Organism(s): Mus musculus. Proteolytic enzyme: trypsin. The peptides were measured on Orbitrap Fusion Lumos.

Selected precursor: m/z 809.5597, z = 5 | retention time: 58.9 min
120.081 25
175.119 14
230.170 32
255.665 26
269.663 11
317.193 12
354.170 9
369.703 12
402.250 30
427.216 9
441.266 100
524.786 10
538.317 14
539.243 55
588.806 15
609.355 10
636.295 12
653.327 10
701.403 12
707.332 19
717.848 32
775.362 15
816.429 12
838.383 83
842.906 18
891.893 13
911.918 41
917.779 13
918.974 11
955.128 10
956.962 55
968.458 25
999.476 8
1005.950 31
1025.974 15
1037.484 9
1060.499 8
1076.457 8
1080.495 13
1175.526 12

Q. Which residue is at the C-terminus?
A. R, arginine.

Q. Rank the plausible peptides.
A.
* (tmt)-GAT(ph)PAEDDEDK(tmt)DIDLFGS(ph)DEEEEDK(tmt)EAAR, probability 0.99

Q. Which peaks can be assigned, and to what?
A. 120.08 -> imm. F, 175.12 -> y(1), 230.17 -> cleaved tag, 317.19 -> y(3), 402.25 -> y(5)++, 441.27 -> b(3)-H3PO4, 538.32 -> b(4)-H3PO4, 539.24 -> b(3), 588.81 -> y(8)++, 609.36 -> b(5)-H3PO4, 636.30 -> b(4), 653.33 -> y(9)++, 701.40 -> int DK(tmt)DI, 707.33 -> b(5), 717.85 -> y(10)++, 775.36 -> y(11)++, 838.38 -> y(13)-H3PO4++, 842.91 -> b(12)-H3PO4++, 891.89 -> b(12)++, 911.92 -> y(14)-H3PO4++, 956.96 -> b(14)-H3PO4++, 968.46 -> b(8)-H3PO4, 1005.95 -> b(14)++, 1025.97 -> y(16)-H3PO4++

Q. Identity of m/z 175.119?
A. The peak at m/z 175.119 comes from y(1), that is, the last residue (R), charge 1+.

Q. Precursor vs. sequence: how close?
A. Referenced to the computed m/z of 809.5613, the error is -2.0 ppm.

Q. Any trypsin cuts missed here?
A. 2, namely after K11 and K25.

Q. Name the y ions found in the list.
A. y1, y3, y5, y8, y9, y10 and y11.